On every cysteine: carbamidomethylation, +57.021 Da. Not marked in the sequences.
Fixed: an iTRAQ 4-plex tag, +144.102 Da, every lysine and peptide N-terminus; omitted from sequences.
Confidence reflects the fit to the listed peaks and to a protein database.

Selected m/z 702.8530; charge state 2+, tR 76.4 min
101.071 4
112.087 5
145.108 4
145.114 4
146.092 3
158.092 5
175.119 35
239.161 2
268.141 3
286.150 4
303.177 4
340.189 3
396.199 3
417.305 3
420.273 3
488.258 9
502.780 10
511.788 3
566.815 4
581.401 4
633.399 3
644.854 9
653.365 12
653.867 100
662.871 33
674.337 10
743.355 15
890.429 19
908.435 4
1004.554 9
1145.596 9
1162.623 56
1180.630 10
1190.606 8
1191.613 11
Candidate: KFS[+79.9663]WGQQR, very high
PTMs: phosphorylation on S3 | Elemental formula: C55[13C]6H94N17[15N]2O17P | Calculated mass: 1403.6955 Da | Mass error: -2.9 ppm | Matched intensity: 58% | Cleavages seen: 5 of 7 | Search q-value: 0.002 | Protein: Ubiquitin carboxyl-terminal hydrolase 20 (Usp20, Q8C6M1) | Position in protein: 332-339 | Organism: Mus musculus | Neutral mass: 1403.691 Da | Order taken from the database: F2-S3, G5-Q6
Peak labels: p-H3PO4++ 653.87 | y_1 175.12 | y_7-H3PO4 890.43 | y_6-H3PO4 743.36 | b_6-H3PO4++ 502.78 | y_5 674.34 | y_4 488.26 | b_6-H3PO4 1004.55 | Imm-R-NH3 112.09 | y_1-NH3 158.09 | y_2 303.18 | tag ion 145.11 | y_2-NH3 286.15 | b_7-H3PO4++ 566.82 | Imm-Q 101.07 | b_1 417.31 | b_3-H3PO4 633.40

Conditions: The biological source of the sample is Mus musculus. Conditions of this sample: material: primary astrocytes; extract: singly phosphorylated peptides; fraction: 2. Digestion: trypsin. The measurements were made on Q Exactive.